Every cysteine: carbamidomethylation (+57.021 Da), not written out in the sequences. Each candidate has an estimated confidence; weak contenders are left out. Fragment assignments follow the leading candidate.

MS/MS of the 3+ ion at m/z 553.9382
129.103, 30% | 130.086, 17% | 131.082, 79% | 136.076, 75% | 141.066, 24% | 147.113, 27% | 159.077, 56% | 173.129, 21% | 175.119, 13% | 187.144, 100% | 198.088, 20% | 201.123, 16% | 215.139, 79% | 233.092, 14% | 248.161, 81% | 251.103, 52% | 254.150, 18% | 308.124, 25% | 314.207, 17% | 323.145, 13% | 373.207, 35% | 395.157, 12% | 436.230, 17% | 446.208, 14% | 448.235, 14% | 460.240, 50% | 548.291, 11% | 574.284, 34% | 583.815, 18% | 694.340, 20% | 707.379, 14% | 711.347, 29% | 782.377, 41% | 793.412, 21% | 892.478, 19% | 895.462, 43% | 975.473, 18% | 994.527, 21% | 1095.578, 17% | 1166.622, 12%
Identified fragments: 147.113 -> y1+ | 248.161 -> y2+ | 460.240 -> y4+ | 574.284 -> y5+ | 711.347 -> y6+ | 782.377 -> y7+ | 895.462 -> y8+ | 448.235 -> y8++ | 994.527 -> y9+ | 1095.578 -> y10+ | 548.291 -> y10++ | 1166.622 -> y11+ | 583.815 -> y11++ | 159.077 -> b2+ | 129.103 -> y1-H2O+ | 130.086 -> y1-NH3+ | 141.066 -> b2-H2O+ | 198.088 -> b3-H2O+ | 131.082 -> a2+ | 173.129 -> int TV-CO | 201.123 -> int TV | 314.207 -> int TVI | 323.145 -> int AHN | 436.230 -> int IAHN | 136.076 -> imm Y
Sequence: ASGN(deam)YATVIAHNPDTK
Match probability: 0.95
Calculated monoisotopic mass: 1658.7900 Da | Error: +1.7 ppm | Explained intensity: 63% | Backbone bonds with an ion: 11 of 15 | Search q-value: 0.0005 | From protein: Large ribosomal subunit protein uL2 (rpl-8, Q9XVF7) | Position in protein: 129-144 | Species: Caenorhabditis elegans | Neutral mass: 1658.793 Da

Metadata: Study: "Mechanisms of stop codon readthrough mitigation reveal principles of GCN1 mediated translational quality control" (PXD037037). Species listed for the study: Caenorhabditis elegans and Homo sapiens. Proteins were cut into peptides with trypsin. Acquisition: HCD on Q Exactive HF.